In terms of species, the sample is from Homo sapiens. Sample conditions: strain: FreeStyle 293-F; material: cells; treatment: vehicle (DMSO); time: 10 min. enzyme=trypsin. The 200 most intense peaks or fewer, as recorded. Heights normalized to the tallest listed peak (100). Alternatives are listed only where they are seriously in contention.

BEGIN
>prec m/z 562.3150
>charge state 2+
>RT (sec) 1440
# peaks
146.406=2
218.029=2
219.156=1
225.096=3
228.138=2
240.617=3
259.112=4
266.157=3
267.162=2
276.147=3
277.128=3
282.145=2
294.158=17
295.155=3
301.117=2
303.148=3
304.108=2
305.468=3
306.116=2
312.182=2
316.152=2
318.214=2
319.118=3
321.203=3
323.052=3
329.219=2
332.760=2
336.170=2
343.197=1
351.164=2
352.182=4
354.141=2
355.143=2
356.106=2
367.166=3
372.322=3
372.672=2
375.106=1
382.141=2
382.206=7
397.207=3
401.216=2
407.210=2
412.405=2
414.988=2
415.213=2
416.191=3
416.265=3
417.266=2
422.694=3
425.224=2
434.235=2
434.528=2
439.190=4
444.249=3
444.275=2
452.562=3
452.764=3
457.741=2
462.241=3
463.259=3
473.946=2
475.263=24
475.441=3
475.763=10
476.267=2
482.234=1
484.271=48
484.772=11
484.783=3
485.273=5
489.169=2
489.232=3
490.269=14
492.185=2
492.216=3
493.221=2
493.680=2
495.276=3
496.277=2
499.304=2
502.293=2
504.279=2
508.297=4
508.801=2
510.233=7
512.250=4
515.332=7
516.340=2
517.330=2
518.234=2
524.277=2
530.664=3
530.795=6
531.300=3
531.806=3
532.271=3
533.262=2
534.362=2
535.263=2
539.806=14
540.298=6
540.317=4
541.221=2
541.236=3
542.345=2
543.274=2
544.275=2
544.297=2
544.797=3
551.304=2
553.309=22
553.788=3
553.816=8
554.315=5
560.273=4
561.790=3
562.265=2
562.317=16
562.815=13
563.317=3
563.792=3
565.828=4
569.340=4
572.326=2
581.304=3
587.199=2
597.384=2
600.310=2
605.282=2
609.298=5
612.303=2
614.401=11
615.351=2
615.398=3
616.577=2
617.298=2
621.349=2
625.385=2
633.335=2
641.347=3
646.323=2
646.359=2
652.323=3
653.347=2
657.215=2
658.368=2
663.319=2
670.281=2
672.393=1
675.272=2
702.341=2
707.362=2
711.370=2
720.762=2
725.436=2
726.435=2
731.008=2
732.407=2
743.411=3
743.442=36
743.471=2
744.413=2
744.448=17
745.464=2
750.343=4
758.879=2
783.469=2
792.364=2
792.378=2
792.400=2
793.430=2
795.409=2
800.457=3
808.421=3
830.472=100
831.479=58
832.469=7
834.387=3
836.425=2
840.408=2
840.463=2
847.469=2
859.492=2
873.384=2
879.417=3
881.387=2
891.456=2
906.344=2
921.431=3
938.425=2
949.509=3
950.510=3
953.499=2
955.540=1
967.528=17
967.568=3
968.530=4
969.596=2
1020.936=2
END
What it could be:
* [Carbamidomethyl]-VHSEVVQIR [0.85]
Molecular formula: C48H82N16O15
Precursor mass error: +0.8 ppm
Bond coverage: 8 of 8
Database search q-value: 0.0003
From protein: Ankycorbin (RAI14, Q9P0K7)
Location: 817-825
Species: Homo sapiens
Order taken from the database: none
What each peak is: 416.265: y3 +QIR, 515.332: y4 +V, 614.401: y5 +V, 743.442: y6 +E, 830.472: y7 +S, 967.528: y8 +H, 484.271: y8^2, 294.158: b2 +[Carbamidomethyl]-VH, 510.233: b4 +SE, 609.298: b5 +V, 836.425: b7 +VQ, 949.509: b8 +I, 475.263: b8^2, 597.384: y5-NH3, 725.436: y6-H2O, 276.147: b2-H2O, 492.216: b4-H2O, 266.157: a2, 482.234: a4, 581.304: a5, 553.309: p-H2O^2, 562.317: p^2, 316.152: internal SEV, 354.141: internal HSE, 417.266: y3 iso1, 475.763: b8^2 iso1, 476.267: b8^2 iso2, 484.772: y8^2 iso1, 485.273: y8^2 iso2, 516.340: y4 iso1, 553.816: p-H2O^2 iso1, 554.315: p-H2O^2 iso2, 562.815: p^2 iso1, 563.317: p^2 iso2, 615.398: y5 iso1, 744.448: y6 iso1, 831.479: y7 iso1, 950.510: b8 iso1, 968.530: y8 iso1